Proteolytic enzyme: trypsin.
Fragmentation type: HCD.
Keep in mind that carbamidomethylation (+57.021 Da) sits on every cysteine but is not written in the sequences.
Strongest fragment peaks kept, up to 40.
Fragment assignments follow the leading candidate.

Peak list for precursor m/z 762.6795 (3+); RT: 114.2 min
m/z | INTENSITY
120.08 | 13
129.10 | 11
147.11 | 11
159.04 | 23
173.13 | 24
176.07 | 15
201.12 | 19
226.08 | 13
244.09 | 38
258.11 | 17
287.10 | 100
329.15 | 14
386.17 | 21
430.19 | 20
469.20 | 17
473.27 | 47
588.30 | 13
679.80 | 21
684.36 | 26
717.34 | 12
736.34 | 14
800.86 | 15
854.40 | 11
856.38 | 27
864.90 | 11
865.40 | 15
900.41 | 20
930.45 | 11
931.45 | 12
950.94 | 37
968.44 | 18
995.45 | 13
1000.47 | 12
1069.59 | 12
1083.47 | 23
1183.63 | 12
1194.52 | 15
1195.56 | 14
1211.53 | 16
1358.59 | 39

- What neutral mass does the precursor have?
  Multiplying (m/z − 1.00728) by 3 gives a neutral mass of 2285.017 Da.

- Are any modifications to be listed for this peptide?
  Yes, modified as follows: carbamylation on the N-terminus.

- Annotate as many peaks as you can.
  147.11: y1, 473.27: y5, 588.30: y6, 717.34: y7, 854.40: y8, 968.44: y9, 1083.47: y10, 1211.53: y11, 1358.59: y12, 679.80: y12^2+, 736.34: y13^2+, 800.86: y14^2+, 864.90: y15^2+, 900.41: y16^2+, 950.94: y17^2+, 1000.47: y18^2+, 159.04: b1, 287.10: b2, 386.17: b3, 129.10: y1-H2O, 201.12: y2-NH3, 856.38: y15-NH3^2+, 469.20: b4-H2O, 244.09: internal QD, 258.11: internal QE, 329.15: internal AQE, 430.19: internal TAQE, 120.08: immonium F, 865.40: y15^2+ iso1

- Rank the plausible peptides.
  [Carbamyl]-DQVTAQEIFQDNHEDGPTAK [99%]

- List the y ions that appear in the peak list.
  y1, y5, y6, y7, y8, y9, y10, y11, y12, y13, y14, y15, y16, y17 and y18.

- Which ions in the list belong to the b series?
  b1, b2 and b3.

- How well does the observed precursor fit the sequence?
  A theoretical m/z of 762.6805 puts the error at -1.3 ppm.

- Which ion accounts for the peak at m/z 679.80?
  m/z 679.80 is y12^2+: the last 12 residues (FQDNHEDGPTAK), charge 2+.